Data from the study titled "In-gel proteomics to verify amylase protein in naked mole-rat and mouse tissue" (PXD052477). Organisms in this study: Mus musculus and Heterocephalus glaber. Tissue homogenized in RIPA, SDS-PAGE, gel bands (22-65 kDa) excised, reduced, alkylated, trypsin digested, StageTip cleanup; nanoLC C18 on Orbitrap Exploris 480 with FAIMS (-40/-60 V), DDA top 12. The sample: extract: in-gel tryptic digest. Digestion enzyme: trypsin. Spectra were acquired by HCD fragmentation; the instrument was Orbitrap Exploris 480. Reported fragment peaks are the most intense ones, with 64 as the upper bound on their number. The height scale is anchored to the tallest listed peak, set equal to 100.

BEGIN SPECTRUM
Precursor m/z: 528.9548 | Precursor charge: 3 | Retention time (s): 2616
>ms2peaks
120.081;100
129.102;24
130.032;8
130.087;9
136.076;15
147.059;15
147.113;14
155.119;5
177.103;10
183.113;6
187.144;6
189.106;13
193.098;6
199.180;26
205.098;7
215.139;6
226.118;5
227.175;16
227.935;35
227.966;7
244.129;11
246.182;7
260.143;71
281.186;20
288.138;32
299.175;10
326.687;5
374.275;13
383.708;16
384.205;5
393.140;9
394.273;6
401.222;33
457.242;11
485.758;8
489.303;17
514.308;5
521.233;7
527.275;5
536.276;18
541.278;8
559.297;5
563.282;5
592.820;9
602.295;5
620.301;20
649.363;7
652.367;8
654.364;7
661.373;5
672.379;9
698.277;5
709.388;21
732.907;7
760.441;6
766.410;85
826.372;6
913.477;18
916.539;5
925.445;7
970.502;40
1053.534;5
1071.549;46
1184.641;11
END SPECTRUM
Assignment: C[+71.0371]LLLTGFGGYDKVK (0.75)
Measured neutral mass: 1583.843 Da
Fragment annotation:
- y1, 147.113
- y2, 246.182
- y3, 374.275
- y4, 489.303
- y5, 652.367
- y5++, 326.687
- y6, 709.388
- y7, 766.410
- y7++, 383.708
- y8, 913.477
- y8++, 457.242
- y9, 970.502
- y9++, 485.758
- y10, 1071.549
- y10++, 536.276
- y11, 1184.641
- y11++, 592.820
- y12++, 649.363
- b2, 288.138
- b3, 401.222
- b4, 514.308
- b6, 672.379
- y1-H2O, 129.102
- y1-NH3, 130.087
- y10-H2O, 1053.534
- y10-H2O++, 527.275
- b6-H2O, 654.364
- a1, 147.059
- a2, 260.143
- int(GF-CO), 177.103
- int(LT-CO), 187.144
- int(LL-CO), 199.180
- int(GF), 205.098
- int(LT), 215.139
- int(LL), 227.175
- int(DK), 244.129
- int(GGYD), 393.140
- immonium F, 120.081
- immonium Y, 136.076